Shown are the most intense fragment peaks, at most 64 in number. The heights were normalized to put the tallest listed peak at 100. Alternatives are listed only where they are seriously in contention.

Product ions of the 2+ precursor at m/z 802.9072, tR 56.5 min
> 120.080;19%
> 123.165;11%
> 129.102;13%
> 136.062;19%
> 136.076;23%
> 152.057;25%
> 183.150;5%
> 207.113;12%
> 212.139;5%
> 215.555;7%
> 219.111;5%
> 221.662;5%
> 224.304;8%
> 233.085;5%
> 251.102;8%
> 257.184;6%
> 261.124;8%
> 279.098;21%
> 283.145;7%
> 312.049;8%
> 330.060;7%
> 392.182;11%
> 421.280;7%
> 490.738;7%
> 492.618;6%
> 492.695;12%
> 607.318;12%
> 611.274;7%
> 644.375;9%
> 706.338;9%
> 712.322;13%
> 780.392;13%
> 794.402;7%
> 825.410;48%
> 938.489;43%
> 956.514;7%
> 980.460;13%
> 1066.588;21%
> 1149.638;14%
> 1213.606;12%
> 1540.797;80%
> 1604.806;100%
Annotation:
y5 611.27
y6 712.32
y7 825.41
y8 938.49
y9 1066.59
y10 1213.61
y10++ 607.32
b2 279.10
b3 392.18
b6 780.39
a2 251.10
p-NH3++ 794.40
imm Y 136.08
Best candidate: DYLM[+15.9949]KILTERGYS
Certainty: secure, 99%
Other candidates: n/a
Modified residues: oxidation on M4
Chemical formula: C71H113N17O23S
Calculated mass: 1603.7916 Da
Mass error: +5.1 ppm
Explained intensity: 35%
Bond coverage: 7 of 12
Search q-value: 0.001
Precursor neutral mass: 1603.800 Da

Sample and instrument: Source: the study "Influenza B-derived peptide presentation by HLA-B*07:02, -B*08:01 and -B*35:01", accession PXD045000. Derived from Homo sapiens. The sample: strain: C1R.B*35:01; material: B-lymphoblastoid cells; genotype: transfected with HLA-B*35:01; treatment: uninfected; extract: HLA class I peptides immunopurified with W6/32 antibody; fraction: pool 5. There was no protease digestion in this experiment. MS used: Q Exactive.